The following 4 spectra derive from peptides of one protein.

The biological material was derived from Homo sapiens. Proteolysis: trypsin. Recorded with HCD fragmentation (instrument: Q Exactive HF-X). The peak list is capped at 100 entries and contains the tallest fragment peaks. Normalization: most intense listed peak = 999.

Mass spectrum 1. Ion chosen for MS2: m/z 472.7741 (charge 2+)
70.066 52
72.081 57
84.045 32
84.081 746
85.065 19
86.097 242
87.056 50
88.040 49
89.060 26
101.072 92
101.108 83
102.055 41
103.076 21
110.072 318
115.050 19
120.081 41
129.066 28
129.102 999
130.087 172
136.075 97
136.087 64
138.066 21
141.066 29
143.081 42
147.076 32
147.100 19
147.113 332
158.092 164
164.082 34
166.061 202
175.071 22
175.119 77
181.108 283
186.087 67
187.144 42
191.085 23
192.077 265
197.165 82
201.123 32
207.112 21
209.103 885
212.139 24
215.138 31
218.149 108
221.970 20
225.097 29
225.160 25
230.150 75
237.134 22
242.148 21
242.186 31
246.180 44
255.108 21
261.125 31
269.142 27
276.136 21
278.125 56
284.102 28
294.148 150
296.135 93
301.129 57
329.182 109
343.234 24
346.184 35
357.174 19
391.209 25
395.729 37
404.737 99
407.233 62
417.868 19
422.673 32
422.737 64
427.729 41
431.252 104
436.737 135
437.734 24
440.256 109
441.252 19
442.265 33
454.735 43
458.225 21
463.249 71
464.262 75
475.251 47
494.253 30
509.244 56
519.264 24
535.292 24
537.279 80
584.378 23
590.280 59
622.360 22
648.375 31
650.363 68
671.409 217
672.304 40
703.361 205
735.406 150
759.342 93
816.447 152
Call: KLLDQEAK
Conf.: 0.99
Interpreted peaks:
Imm-E-18: 84.045
Imm-K-17: 84.081
Imm-L/I: 86.097
Imm-D: 88.040
Imm-Q: 101.072
a1: 101.108
Imm-E: 102.055
y1-18: 129.102
y1-17: 130.087
y1: 147.113
y2-17: 201.123
y2: 218.149
b2-17: 225.160
b2: 242.186
y3-18: 329.182
b7-17^2: 391.209
y4-17: 458.225
precursor-17^2: 464.262
y4: 475.251
y5: 590.280
y6: 703.361
y7: 816.447
Likely also present: AHSIQIM[+15.9949]K [z=2] - b2 209.103, y2 294.148, b3 296.135, y3 407.233, y4 535.292, b5 537.279, y5 648.375, b6 650.363, y6 735.406

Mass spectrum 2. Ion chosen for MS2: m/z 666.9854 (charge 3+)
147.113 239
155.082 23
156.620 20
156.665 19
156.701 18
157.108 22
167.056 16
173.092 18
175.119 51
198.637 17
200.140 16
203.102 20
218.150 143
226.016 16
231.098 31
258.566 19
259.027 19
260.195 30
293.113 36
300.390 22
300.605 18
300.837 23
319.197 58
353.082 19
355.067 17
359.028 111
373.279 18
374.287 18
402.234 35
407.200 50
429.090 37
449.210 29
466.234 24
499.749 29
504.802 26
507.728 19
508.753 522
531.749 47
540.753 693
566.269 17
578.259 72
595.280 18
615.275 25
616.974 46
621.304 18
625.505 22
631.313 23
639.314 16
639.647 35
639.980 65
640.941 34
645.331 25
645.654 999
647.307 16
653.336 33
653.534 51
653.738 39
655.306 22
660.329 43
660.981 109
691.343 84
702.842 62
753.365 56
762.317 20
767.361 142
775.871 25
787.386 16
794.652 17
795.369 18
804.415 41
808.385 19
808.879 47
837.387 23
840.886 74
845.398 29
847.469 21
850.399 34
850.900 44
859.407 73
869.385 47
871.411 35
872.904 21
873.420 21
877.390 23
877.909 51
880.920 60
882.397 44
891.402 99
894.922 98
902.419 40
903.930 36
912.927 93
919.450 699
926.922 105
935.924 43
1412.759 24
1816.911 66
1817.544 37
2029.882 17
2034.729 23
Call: RYEEILDAREEEM[+15.9949]TAK
Conf.: 0.99
Interpreted peaks:
y1: 147.113
int. TA-18: 155.082
int. TA: 173.092
y2-18: 200.140
y2: 218.150
int. YE: 293.113
y3: 319.197
y4-64: 402.234
b3: 449.210
y4: 466.234
y9-64^2: 508.753
y9-18^2: 531.749
y9^2: 540.753
b4: 578.259
y5: 595.280
precursor-64^3: 645.654
precursor-18^3: 660.981
b5: 691.343
b11^2: 702.842
b12^2: 767.361
y13^2: 775.871
b6: 804.415
b13^2: 840.886
b14-18^2: 882.397
b14^2: 891.402
b7-17: 902.419
y15-18^2: 912.927
b7: 919.450
b15^2: 926.922

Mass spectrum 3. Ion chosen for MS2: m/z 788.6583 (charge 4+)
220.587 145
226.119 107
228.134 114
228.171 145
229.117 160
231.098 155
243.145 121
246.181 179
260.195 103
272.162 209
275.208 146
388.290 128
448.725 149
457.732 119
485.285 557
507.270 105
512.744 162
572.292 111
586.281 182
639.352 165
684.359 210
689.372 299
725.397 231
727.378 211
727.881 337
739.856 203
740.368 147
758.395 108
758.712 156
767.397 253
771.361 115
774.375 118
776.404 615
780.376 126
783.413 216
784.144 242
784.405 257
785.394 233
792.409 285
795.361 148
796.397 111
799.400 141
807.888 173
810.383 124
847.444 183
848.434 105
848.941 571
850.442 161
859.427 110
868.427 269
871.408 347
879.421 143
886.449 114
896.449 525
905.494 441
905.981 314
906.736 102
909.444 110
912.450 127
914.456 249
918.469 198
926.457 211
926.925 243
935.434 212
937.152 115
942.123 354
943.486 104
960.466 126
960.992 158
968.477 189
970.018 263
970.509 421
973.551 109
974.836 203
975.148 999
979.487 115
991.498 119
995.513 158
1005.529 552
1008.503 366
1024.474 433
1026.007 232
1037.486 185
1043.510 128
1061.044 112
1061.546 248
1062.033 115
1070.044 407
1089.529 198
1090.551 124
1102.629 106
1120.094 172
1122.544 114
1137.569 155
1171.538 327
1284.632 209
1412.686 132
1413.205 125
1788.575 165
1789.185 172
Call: ETINKAQEVEAELLESHQEETNQLLKK
Conf.: 0.99
Interpreted peaks:
b2: 231.098
y2: 275.208
y3: 388.290
b8-18^2: 448.725
b8^2: 457.732
b9^2: 507.270
b6-18: 639.352
y11^2: 684.359
y12^2: 727.881
b7-18: 767.397
b14-17^2: 776.404
y13-18^2: 783.413
precursor-18^4: 784.144
precursor-17^4: 784.405
y13^2: 792.409
y14^2: 848.941
b8-18: 896.449
y15^2: 905.494
b8: 914.456
y16-18^2: 960.992
y16^2: 970.018
y8: 973.551
b9-18: 995.513
y17^2: 1005.529
y18-18^2: 1061.044
y18-17^2: 1061.546
y18^2: 1070.044
y9: 1102.629

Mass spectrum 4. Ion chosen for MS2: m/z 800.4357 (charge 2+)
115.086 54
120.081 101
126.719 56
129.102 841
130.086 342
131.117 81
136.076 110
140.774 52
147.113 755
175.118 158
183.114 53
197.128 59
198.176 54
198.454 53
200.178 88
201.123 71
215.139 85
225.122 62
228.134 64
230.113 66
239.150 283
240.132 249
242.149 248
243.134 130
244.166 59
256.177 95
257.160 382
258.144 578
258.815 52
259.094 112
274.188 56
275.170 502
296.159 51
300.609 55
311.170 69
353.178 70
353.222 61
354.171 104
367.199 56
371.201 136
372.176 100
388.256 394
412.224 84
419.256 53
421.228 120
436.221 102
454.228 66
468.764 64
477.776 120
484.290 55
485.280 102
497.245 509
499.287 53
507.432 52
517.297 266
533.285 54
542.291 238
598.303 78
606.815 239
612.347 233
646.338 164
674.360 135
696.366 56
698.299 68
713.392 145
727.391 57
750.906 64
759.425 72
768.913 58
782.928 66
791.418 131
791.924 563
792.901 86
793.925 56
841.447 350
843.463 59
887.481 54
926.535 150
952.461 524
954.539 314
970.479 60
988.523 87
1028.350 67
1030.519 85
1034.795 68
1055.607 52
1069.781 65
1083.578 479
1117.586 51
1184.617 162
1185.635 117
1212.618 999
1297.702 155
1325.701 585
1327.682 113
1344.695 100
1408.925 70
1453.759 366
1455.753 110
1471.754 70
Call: VRDLQTQLEELQK
Conf.: 0.99
Interpreted peaks:
y1-18: 129.102
y1-17: 130.086
y1: 147.113
int. LE-28: 215.139
int. LE-18: 225.122
int. QT: 230.113
b2-17: 239.150
int. LQ: 242.149
int. LE: 243.134
b2: 256.177
y2-18: 257.160
y2-17: 258.144
int. EE: 259.094
y2: 275.170
b3-17: 354.171
b3: 371.201
int. LEE: 372.176
y3: 388.256
b7-18^2: 412.224
b7^2: 421.228
b8-18^2: 468.764
b8^2: 477.776
b4: 484.290
y4-18: 499.287
y4: 517.297
b9-18^2: 533.285
b9^2: 542.291
b10-17^2: 598.303
b10^2: 606.815
b5: 612.347
y5: 646.338
b6-17: 696.366
b6: 713.392
b12^2: 727.391
y12^2: 750.906
y6: 759.425
precursor-18^2: 791.418
precursor-17^2: 791.924
b7: 841.447
y7: 887.481
a8: 926.535
b8: 954.539
y8: 988.523
b9: 1083.578
a10: 1184.617
b10: 1212.618
a11: 1297.702
b11: 1325.701
y11-17: 1327.682
y11: 1344.695
b12: 1453.759

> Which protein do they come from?
Golgin subfamily A member 4 (GOLGA4, Q13439).